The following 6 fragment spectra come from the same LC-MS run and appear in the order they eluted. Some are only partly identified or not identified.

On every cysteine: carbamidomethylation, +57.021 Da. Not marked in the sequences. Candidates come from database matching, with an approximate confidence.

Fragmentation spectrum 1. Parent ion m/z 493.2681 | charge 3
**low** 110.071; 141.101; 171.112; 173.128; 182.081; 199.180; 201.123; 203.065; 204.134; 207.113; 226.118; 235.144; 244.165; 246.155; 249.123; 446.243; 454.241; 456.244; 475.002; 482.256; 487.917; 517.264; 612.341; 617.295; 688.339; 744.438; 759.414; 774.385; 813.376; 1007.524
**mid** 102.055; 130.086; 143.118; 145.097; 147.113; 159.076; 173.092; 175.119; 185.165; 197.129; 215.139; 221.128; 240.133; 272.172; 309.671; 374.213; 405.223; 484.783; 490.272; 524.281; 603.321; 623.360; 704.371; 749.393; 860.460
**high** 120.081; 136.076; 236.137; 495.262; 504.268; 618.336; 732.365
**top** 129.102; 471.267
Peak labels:
* 175.12 = y1
* 246.16 = y2
* 374.21 = y3
* 471.27 = y4
* 236.14 = y4^2
* 618.34 = y5
* 309.67 = y5^2
* 405.22 = b3
* 603.32 = b5
* 732.37 = b6
* 860.46 = b7
* 1007.52 = b8
* 504.27 = b8^2
* 454.24 = y4-17
* 495.26 = b8-18^2
* 207.11 = a2
* 704.37 = a6
* 226.12 = int(PQ)
* 456.24 = int(PTEK)
* 102.06 = immonium E
* 120.08 = immonium F
Possible sequences:
1. SFR[+14.0157]PTEKFPQAR - medium, 75%

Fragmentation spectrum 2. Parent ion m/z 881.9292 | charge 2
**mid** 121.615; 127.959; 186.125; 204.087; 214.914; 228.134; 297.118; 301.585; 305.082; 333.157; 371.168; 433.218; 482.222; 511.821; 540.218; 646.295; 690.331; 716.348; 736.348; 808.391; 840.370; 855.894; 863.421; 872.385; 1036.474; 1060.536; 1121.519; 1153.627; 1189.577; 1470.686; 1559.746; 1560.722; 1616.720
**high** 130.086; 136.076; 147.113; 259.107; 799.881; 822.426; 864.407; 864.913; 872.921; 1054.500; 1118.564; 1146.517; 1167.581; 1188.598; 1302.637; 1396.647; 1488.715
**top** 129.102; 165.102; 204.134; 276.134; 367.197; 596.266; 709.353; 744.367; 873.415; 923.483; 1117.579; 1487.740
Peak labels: none made
Possible sequences: no peptide assigned

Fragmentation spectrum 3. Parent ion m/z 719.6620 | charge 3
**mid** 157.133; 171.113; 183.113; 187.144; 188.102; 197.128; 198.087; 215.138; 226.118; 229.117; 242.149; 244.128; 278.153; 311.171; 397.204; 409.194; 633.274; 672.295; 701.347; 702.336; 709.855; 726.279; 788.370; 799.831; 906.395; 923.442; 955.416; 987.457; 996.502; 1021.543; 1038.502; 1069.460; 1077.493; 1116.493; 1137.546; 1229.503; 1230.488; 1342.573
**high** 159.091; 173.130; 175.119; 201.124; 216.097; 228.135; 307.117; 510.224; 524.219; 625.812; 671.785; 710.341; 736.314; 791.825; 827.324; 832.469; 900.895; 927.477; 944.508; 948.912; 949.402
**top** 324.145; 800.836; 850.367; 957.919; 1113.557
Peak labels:
* 278.15 = y2
* 409.19 = y3
* 524.22 = y4
* 726.28 = y6
* 827.32 = y7
* 955.42 = y8
* 1069.46 = y9
* 1229.50 = y10
* 1342.57 = y11
* 671.79 = y11^2
* 736.31 = y12^2
* 800.84 = y13^2
* 850.37 = y14^2
* 900.90 = y15^2
* 957.92 = y16^2
* 242.15 = b3
* 927.48 = b9
* 791.83 = y13-18^2
* 948.91 = y16-18^2
* 949.40 = y16-17^2
Possible sequences:
1. AGINTVEELCNKTSDDMMK isolated at M+1 - high, 99%
Stretches of unproven order: A1-I3, S14-D15, M18-K19

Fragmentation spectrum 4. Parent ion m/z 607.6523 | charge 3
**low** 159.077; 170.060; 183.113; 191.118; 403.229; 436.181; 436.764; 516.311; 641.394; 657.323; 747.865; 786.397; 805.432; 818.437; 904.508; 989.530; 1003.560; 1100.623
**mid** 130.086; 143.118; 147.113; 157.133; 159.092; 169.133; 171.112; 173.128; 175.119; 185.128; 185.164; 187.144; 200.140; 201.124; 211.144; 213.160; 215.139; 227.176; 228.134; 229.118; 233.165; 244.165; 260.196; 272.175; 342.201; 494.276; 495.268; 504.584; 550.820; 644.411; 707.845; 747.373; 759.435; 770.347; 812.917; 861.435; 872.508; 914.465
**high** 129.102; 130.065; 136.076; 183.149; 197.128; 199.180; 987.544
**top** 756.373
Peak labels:
* 147.11 = y1
* 436.18 = y3
* 818.44 = y7
* 657.32 = y12^2
* 707.85 = y13^2
* 756.37 = y14^2
* 504.58 = y14^3
* 812.92 = y15^2
* 861.44 = y16^2
* 197.13 = b2
* 129.10 = y1-18
* 130.09 = y1-17
* 747.37 = y14-18^2
* 747.87 = y14-17^2
* 169.13 = a2
Possible sequences:
1. VPIPTGSVTELVAVCEK with a sodium ion in place of a proton (+21.982 Da); the site is not settled - fairly high, 90%

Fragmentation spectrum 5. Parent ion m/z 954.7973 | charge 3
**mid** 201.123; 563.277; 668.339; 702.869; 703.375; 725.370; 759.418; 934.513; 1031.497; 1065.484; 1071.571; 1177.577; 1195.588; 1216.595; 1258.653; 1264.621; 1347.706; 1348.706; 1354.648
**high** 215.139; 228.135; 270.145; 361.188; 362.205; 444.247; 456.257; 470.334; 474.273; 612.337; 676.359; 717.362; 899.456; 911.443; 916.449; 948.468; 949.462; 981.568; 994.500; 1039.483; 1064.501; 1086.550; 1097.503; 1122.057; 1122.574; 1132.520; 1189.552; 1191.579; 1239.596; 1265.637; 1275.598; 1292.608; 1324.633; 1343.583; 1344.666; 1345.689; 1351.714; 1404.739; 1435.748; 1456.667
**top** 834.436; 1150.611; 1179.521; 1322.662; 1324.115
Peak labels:
* 1347.71 = y12
* 1404.74 = y13
* 702.87 = y13^2
* 759.42 = y14^2
* 1324.12 = y24^2
* 456.26 = b4
* 668.34 = b6
* 725.37 = b7
* 911.44 = b8
* 1097.50 = b10
* 1343.58 = b12
* 1456.67 = b13
* 948.47 = precursor-17^3
* 703.38 = y13^2 isotope
* 1348.71 = y12 isotope
Possible sequences:
1. RGEIPDGWEGMDIGPETEKLFADAVK isolated at M+2 - fairly high, 90%
Stretches of unproven order: R1-G2, E3-I4, P5-D6, E9-G10, M11-D12, P15-K26

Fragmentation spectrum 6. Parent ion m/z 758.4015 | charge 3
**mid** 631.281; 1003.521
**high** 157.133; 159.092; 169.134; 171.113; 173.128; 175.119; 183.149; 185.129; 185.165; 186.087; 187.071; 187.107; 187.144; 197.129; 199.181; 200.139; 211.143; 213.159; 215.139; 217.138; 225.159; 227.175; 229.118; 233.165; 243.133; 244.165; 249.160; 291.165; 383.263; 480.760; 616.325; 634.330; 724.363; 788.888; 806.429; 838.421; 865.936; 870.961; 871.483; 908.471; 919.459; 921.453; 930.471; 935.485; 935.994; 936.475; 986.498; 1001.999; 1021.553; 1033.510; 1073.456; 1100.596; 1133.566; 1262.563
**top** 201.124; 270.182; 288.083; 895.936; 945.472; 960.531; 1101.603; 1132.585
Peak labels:
* 175.12 = y1
* 634.33 = y5
* 919.46 = y8
* 1033.51 = y9
* 1132.59 = y10
* 616.33 = y11^2
* 724.36 = y13^2
* 788.89 = y14^2
* 838.42 = y15^2
* 895.94 = y16^2
* 945.47 = y17^2
* 1002.00 = y18^2
* 171.11 = b2
* 270.18 = b3
* 383.26 = b4
* 936.48 = y17-18^2
Possible sequences:
1. IGVLVDVETDVVNDAVKEMAR isolated at M+1 - high, 99%
Stretches of unproven order: I1-G2, T9-D10, D14-V16, K17-A20

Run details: Protein cleavage by trypsin.